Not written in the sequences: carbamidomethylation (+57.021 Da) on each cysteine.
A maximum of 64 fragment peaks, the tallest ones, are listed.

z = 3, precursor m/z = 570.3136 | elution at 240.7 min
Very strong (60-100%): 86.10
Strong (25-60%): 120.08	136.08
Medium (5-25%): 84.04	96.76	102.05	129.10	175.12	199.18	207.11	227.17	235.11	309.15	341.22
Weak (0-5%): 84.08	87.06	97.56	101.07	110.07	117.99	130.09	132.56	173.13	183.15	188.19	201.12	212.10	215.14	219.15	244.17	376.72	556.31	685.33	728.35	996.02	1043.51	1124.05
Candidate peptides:
* LIIPPNLGYGDSGAPPK: 0.90
Modifications: none; Monoisotopic mass: 1707.9196 Da; Mass error: -0.4 ppm; Residues whose order the peaks leave open: P4-Y9, G10-D11, S12-A14, P16-K17
Peak labels: 84.08: immonium K-NH3, 86.10: immonium L/I, 87.06: immonium N, 129.10: y1-H2O, 130.09: y1-NH3, 136.08: immonium Y, 199.18: a2, 212.10: internal PN, 227.17: b2, 244.17: y2, 309.15: internal PPN, 341.22: y3, 556.31: y6, 685.33: y14^2, 728.35: y8, 1043.51: y11-H2O

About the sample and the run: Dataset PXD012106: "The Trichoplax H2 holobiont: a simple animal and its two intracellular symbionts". The biological source of the sample is Trichoplax sp. H2. Digestion was done with trypsin. Peptides were fragmented with HCD and the spectra were recorded on Q Exactive.